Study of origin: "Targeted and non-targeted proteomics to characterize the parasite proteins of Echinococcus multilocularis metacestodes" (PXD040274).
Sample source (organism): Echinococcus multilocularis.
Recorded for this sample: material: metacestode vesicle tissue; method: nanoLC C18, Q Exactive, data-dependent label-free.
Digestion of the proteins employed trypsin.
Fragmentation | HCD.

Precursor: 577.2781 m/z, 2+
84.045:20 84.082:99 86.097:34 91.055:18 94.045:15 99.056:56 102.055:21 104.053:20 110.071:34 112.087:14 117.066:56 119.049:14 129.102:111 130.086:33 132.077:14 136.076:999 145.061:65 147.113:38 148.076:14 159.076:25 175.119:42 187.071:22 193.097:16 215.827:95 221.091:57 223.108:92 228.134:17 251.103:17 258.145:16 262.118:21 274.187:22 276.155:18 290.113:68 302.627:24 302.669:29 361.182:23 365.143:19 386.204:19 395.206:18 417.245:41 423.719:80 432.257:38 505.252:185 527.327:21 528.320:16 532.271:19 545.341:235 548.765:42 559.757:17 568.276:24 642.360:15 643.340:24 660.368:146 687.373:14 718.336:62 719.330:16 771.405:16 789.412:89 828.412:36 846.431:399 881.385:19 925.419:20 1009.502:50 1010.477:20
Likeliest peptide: GSYGEDLREK
Conf.: 99%
PTMs: none | Elemental formula: C48H76N14O19 | Monoisotopic mass: 1152.5411 Da | Precursor error: +0.5 ppm | Intensity explained: 82% | Bonds covered: 9 of 9 | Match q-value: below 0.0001 | Taxon: Echinococcus multilocularis | Neutral mass: 1152.542 Da | Order taken from the database: none
Ion assignments:
ion	m/z
Imm-E-H2O	84.045
Imm-K-NH3	84.082
Imm-L/I	86.097
Imm-E	102.055
Imm-R-NH3	112.087
a2	117.066
y1-H2O	129.102
y1-NH3	130.086
Imm-Y	136.076
b2	145.061
y1	147.113
int GE-CO	159.076
int GE	187.071
int YG-CO	193.097
int YG	221.091
int SY-CO	223.108
int SY	251.103
y2-H2O	258.145
y2	276.155
b3-H2O	290.113
b4	365.143
y6-H2O 2+	386.204
y6 2+	395.206
y7 2+	423.719
y3	432.257
y8 2+	505.252
y4-H2O	527.327
y4-NH3	528.320
y4	545.341
y9 2+	548.765
prec-H2O 2+	568.276
y5-H2O	642.360
y5-NH3	643.340
y5	660.368
y6-H2O	771.405
y6	789.412
y7	846.431
y8	1009.502